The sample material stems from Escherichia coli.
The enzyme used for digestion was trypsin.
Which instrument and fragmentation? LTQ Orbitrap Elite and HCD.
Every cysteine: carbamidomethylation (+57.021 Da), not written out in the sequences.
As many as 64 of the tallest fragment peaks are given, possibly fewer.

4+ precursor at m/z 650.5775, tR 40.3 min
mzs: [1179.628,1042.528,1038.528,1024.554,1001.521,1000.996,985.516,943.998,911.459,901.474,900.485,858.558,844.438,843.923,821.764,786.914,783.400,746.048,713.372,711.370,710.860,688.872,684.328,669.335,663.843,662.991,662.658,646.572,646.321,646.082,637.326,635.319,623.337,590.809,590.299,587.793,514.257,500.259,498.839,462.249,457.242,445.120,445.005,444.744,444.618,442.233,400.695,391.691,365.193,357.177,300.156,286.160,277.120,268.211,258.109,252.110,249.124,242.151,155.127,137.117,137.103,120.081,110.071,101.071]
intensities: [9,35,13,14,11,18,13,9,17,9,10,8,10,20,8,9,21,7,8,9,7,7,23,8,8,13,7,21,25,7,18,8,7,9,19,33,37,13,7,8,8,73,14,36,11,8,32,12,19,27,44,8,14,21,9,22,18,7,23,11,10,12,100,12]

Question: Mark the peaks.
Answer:
y1	155.127
y2	268.211
y10	985.516
y11	1042.528
y12(2+)	590.299
y14(2+)	713.372
y16(2+)	843.923
y19(2+)	1000.996
y22(3+)	783.400
b2	252.110
b3	365.193
b4	462.249
b5(2+)	300.156
b6(2+)	357.177
b7(2+)	400.695
b8(2+)	457.242
b9(2+)	514.257
b10(2+)	587.793
b11(2+)	637.326
b12(2+)	710.860
y1-H2O	137.117
y9-NH3	911.459
b7-H2O(2+)	391.691
precursor-H2O(4+)	646.082
precursor-NH3(4+)	646.321
int. QE	258.109
int. AQEI	442.233
imm Q	101.071
imm H	110.071
imm F	120.081
precursor-NH3(4+)+i	646.572

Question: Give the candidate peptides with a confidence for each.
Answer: HNLPHNSLNFVFHGGSGSTAQEIK[Label:13C(6)15N(2)] (0.99)

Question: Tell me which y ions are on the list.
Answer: y1, y2, y10, y11, y12, y14, y16, y19 and y22.

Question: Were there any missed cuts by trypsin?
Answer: None were missed.